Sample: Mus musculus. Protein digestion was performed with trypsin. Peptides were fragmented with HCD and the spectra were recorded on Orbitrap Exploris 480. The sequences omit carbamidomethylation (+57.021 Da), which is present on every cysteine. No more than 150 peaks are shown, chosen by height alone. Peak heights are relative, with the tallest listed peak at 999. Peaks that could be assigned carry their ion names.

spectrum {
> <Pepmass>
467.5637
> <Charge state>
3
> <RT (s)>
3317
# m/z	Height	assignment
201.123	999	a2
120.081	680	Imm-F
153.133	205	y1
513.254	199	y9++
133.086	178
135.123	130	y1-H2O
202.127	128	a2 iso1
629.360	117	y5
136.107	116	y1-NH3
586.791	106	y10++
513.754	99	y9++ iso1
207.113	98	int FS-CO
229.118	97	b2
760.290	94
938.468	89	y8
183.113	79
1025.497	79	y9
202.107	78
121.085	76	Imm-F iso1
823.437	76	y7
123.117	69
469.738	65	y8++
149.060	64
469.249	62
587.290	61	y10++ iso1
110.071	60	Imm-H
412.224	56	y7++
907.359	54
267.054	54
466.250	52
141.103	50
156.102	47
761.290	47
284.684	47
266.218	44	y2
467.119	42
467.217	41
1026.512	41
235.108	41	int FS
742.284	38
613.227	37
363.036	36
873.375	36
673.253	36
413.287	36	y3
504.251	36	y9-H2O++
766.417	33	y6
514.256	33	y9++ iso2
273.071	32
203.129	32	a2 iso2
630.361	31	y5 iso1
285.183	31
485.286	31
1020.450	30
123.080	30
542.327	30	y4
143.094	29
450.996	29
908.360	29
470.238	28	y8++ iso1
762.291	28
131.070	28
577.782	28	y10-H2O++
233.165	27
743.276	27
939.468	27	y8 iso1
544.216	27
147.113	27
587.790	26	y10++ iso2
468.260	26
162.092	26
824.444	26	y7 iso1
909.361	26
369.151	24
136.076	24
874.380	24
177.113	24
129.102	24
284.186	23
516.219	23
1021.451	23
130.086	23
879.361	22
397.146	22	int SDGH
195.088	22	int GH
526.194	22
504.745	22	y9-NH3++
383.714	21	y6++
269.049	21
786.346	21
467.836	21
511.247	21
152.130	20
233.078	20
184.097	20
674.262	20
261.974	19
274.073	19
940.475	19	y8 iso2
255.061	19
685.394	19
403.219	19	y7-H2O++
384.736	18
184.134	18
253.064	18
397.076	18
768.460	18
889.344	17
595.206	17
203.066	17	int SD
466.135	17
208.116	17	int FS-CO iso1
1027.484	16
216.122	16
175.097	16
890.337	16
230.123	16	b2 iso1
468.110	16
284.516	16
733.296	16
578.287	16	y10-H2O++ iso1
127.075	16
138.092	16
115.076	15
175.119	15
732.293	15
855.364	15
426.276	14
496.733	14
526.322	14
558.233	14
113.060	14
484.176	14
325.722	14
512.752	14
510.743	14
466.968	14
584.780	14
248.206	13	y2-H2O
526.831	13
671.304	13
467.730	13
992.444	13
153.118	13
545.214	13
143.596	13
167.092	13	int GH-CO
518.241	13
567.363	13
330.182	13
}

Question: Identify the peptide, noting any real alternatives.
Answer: DLFSDGHSEFLK[Label:13C(6)]
Estimated confidence: 0.99

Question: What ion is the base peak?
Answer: You are looking at a2 at m/z 201.123, which corresponds to the first 2 residues (DL), charge 1+, minus CO.

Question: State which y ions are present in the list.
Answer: y1, y2, y3, y4, y5, y6, y7, y8, y9 and y10.

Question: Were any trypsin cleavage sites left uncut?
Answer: None present.

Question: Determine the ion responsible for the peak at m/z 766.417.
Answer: Peak m/z 766.417 -> y6: the last 6 residues (HSEFLK), charge 1+.